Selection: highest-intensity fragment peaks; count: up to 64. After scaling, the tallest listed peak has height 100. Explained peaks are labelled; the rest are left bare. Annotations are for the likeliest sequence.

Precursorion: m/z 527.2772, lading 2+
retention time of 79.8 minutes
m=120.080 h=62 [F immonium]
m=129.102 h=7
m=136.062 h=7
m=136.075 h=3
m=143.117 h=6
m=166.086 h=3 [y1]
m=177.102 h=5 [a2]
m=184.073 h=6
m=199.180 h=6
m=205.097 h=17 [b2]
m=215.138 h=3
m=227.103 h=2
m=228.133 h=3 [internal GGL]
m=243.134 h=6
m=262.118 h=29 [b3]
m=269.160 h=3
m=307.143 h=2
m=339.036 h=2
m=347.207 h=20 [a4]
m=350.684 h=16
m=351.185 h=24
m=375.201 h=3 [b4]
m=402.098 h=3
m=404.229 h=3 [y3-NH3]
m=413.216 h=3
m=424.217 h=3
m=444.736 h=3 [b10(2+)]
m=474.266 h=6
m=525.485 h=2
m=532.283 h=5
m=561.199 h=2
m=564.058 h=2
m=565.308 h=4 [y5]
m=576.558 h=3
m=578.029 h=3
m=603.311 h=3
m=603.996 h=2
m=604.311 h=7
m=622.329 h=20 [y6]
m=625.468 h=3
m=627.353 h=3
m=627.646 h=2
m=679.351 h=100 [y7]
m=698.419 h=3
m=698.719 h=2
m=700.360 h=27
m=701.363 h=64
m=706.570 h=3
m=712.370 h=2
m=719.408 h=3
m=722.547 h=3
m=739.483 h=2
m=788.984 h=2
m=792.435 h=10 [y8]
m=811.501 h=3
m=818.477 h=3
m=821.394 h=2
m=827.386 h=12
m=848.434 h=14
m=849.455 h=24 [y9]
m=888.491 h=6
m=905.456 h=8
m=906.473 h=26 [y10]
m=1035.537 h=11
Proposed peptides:
1. FGGLGGGSVRF | secure
Mods: none | Chemical formula: C48H72N14O13 | From protein: Keratin, type I cytoskeletal 19 (KRT19, P08727) | Position in protein: 15-25 | Observed mass: 1052.540 Da

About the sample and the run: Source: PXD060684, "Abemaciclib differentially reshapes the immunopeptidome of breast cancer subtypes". This one is from Homo sapiens. The sample: strain: CAMA-1; material: cell line; health: breast adenocarcinoma (HR+); treatment: vehicle (DMSO). Protease digestion: not performed. Source instrument: LTQ FT.